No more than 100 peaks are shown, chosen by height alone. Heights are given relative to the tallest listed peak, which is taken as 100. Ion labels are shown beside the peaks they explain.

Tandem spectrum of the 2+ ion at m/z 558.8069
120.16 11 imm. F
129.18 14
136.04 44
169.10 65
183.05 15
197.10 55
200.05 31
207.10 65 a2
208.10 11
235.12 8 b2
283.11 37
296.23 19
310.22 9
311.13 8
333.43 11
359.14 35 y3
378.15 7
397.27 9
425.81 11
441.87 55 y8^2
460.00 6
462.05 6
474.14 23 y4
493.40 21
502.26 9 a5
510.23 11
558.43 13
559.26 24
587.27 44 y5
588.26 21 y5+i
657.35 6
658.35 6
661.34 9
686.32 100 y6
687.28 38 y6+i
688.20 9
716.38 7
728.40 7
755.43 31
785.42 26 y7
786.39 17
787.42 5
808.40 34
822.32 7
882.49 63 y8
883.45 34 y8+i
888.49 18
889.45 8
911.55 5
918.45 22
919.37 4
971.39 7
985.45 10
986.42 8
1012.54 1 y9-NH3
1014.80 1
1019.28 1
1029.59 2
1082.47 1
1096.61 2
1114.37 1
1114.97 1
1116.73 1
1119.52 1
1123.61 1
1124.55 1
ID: SFPVVLDSPR
Chance of being right: 99%
Modified residues: none; Chemical formula: C51H81N13O15; Mass error: +1.6 ppm; Intensity explained: 45%; Bonds covered: 6 of 9; Observed mass: 1115.599 Da

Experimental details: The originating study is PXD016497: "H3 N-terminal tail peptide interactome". The biological material was derived from Xenopus laevis. Protease: trypsin. Run on Orbitrap Fusion, fragmented with HCD. Fragment tolerance: 0.5 m/z.